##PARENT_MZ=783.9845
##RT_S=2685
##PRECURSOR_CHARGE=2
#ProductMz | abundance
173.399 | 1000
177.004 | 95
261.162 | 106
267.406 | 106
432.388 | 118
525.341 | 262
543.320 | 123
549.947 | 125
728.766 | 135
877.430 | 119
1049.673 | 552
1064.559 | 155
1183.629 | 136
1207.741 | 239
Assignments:
| m/z | ion |
|---|---|
| 261.16 | b2 |
| 525.34 | y10 2+ |
| 1049.67 | y10 |
| 1207.74 | y12 |
Best hit: FLVGTPPVLQLAALK, probability 60%; something unlisted, probability 40%
Observed mass: 1565.954 Da

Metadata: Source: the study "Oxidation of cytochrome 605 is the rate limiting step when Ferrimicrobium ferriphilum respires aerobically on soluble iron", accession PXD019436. The origin of the sample is Ferrimicrobium acidiphilum DSM 19497. Sample details: run type: fraction series; strain: DSM 19497; material: cells; fraction: basic reverse phase fraction 08. Enzyme: trypsin. Spectra were recorded on Orbitrap Fusion using HCD fragmentation.